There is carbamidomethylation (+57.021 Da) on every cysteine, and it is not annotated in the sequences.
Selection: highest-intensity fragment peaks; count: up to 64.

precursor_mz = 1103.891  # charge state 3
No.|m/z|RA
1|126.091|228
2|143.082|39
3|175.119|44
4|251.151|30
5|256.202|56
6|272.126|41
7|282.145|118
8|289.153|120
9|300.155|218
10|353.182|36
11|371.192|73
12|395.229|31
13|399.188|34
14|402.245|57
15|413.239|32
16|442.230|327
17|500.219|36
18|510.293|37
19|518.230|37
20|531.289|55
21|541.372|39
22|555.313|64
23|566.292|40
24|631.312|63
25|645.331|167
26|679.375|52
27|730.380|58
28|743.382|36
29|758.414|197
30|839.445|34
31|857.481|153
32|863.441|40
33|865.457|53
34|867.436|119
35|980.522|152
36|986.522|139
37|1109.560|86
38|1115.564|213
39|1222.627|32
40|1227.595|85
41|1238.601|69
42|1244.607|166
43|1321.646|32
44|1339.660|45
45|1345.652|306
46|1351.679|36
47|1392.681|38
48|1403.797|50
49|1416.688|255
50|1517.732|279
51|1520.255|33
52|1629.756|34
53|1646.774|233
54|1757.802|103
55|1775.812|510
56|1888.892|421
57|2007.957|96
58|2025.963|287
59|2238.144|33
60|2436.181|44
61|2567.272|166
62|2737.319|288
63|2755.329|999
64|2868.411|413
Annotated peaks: 175.119: y1, 402.245: y3, 531.289: y4, 645.331: y5, 758.414: y6, 857.481: y7, 986.522: y8, 1115.564: y9, 1244.607: y10, 1345.652: y11, 1416.688: y12, 1517.732: y13, 1646.774: y14, 1775.812: y15, 1888.892: y16, 2025.963: y17, 2238.144: y19, 1227.595: y21++, 2567.272: y22, 2755.329: y24, 2868.411: y25, 143.082: b2, 272.126: b3, 442.230: b4, 555.313: b5, 743.382: b7, 371.192: y6-NH3++, 1629.756: y14-NH3, 1757.802: y15-H2O, 2007.957: y17-H2O, 2737.319: y24-H2O, 251.151: int HL, 282.145: int EK(+42.01)-H2O, 300.155: int EK(+42.01), 395.229: int EK(+42.01)I-H2O, 413.239: int EK(+42.01)I, 126.091: imm. K(ac)-NH3
Potential peptides:
1. AAEK(+42.01)IGMISEIVHLEETATEEEVLNELNR (prob. 90%)
PTMs: acetylation on K4
Molecular formula: C141H233N37O52S
Share of listed intensity explained: 82%
Bond coverage: 23 of 28
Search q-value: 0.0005
Protein: Bifunctional protein FolD (folD, Q99V34)
Protein positions: 56-84
Protein's organism: Staphylococcus aureus

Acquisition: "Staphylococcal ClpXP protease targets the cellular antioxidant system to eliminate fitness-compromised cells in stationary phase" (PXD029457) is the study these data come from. The sample derives from Staphylococcus aureus. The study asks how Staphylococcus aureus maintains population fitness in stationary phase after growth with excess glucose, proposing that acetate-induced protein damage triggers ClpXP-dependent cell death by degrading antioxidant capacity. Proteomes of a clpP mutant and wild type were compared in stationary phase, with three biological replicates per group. Proteins were subjected to digestion with trypsin. Acquisition instrument: Orbitrap Fusion Lumos.